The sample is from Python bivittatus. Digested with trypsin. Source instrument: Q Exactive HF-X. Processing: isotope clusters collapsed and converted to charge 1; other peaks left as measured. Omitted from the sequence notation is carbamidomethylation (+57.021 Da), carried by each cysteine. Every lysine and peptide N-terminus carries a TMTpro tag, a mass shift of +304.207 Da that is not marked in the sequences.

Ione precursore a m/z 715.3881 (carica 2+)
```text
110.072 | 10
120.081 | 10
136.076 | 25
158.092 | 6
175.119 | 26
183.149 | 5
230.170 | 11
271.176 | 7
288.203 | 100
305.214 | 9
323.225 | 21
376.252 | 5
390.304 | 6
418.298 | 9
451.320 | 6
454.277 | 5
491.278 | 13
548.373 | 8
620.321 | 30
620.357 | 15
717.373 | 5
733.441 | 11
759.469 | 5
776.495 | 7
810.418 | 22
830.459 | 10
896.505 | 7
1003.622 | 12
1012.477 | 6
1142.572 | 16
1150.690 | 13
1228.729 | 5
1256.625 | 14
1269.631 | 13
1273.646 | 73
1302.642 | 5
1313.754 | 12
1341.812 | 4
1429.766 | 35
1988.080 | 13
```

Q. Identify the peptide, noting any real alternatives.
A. ISDLYMDLR
Confidence: 0.99
Not ruled out: none

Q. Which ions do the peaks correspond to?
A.
136.076 → immonium Y
158.092 → y(1)-NH3
175.119 → y(1)
271.176 → y(2)-NH3
288.203 → y(2)
305.214 → whole tag
390.304 → a(1)
418.298 → b(1)
620.357 → b(3)
733.441 → b(4)
810.418 → y(6)
896.505 → b(5)
1012.477 → y(8)
1142.572 → b(7)
1429.766 → prec

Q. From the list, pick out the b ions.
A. b1, b3, b4, b5 and b7.

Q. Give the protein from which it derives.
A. Spectrin beta chain, erythrocytic (LOC103063757, A0A9F5MWA3), residues 75 to 83.